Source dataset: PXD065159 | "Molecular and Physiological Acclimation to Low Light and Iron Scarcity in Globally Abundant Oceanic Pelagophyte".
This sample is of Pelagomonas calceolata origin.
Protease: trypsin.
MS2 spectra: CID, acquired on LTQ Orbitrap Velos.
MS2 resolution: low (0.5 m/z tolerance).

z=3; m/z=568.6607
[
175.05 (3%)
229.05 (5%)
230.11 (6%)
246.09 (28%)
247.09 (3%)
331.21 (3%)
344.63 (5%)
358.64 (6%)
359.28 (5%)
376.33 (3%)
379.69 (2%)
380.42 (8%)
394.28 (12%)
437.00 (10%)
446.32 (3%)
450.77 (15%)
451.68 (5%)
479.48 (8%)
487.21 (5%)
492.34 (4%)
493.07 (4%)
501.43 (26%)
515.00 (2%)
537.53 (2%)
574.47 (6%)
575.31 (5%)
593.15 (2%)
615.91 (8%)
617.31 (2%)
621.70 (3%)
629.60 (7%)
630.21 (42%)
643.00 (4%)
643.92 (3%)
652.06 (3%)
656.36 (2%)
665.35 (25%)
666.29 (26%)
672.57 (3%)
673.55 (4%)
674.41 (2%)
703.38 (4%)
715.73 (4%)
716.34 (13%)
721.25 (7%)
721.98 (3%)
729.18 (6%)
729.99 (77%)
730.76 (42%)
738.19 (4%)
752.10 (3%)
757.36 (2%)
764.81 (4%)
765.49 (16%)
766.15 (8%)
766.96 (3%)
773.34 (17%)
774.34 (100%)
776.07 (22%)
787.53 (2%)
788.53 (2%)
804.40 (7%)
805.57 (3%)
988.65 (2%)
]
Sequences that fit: {"[+229.1629]-EK[+229.1629]ALTEQAEAR": 0.99}
Modified residues: a TMT 6/10/11-plex tag on the N-terminus and a TMT 6/10/11-plex tag on K2 | Molecular formula: C67[13C]8H128N18[15N]2O24 | Theoretical neutral mass: 1702.9619 Da | Error: -1.0 ppm | Share of listed intensity explained: 43% | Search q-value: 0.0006 | Species: Pelagomonas calceolata
Ion assignments: {"y1+ +R": 175.05, "y2+ +A": 246.09, "y4+ +AE": 446.32, "y6+ +EQ": 703.38, "y7+ +T": 804.40, "y10++ +K[+229.1629]AL": 673.55, "b1+ +[+229.1629]-E": 359.28, "b2+ +K[+229.1629]": 716.34, "b3+ +A": 787.53, "b5++ +LT": 501.43, "b7++ +EQ": 630.21, "b8++ +A": 665.35, "b9++ +E": 729.99, "b10++ +A": 765.49, "a1+": 331.21, "b3++ or y7-NH3++": 394.28, "b4++ or y8-NH3++": 450.77, "y7+ M+1": 805.57}